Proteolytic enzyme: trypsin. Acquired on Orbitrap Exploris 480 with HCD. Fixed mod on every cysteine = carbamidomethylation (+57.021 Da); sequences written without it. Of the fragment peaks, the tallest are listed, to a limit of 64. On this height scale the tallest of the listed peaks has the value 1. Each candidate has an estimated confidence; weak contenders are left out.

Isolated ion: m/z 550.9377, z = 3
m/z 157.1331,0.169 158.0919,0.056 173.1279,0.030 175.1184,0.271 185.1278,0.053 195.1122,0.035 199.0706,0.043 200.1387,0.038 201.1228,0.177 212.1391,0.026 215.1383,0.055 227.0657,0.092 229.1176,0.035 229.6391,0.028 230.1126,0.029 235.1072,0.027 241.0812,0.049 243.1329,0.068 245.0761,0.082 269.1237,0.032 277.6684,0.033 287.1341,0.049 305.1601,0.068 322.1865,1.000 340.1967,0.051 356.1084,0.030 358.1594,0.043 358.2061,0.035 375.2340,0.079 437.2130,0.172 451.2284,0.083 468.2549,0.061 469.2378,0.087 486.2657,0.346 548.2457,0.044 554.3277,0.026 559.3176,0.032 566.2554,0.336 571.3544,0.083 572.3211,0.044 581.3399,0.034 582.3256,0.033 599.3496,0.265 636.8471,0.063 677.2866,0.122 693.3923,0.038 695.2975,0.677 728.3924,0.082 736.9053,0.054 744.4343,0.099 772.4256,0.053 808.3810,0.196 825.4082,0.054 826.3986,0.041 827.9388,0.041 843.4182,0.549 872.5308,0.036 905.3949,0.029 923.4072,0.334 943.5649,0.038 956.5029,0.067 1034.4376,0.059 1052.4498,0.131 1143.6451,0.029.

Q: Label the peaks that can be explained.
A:
  175.12 y1
  322.19 y2
  437.21 y3
  566.26 y4
  695.30 y5
  808.38 y6
  923.41 y7
  1052.45 y8
  200.14 b2
  358.21 b4
  486.27 b5
  599.35 b6
  728.39 b7
  843.42 b8
  956.50 b9
  158.09 y1-NH3
  305.16 y2-NH3
  548.25 y4-H2O
  677.29 y5-H2O
  905.39 y7-H2O
  1034.44 y8-H2O
  340.20 b4-H2O
  468.25 b5-H2O
  469.24 b5-NH3
  581.34 b6-H2O
  582.33 b6-NH3
  825.41 b8-H2O
  826.40 b8-NH3
  571.35 a6
  201.12 int. N[Deamidated]I-CO
  215.14 int. IE-CO
  227.07 int. EN[Deamidated]-H2O
  229.12 int. N[Deamidated]I
  230.11 int. TQ
  243.13 int. IE
  245.08 int. EN[Deamidated]
  269.12 int. GTQ-H2O
  287.13 int. GTQ
  358.16 int. IEN[Deamidated]

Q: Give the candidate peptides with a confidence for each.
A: KAGTQIEN[Deamidated]IEEDFR
Conf.: near certain

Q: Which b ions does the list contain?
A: b2, b4, b5, b6, b7, b8 and b9.

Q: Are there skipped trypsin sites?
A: 1, namely after K1.

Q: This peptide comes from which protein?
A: Alpha-actinin-1 (ACTN1, P12814, Homo sapiens), residues 47 to 60 (not unique: other genes encoding it, 2).

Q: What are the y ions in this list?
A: y1, y2, y3, y4, y5, y6, y7 and y8.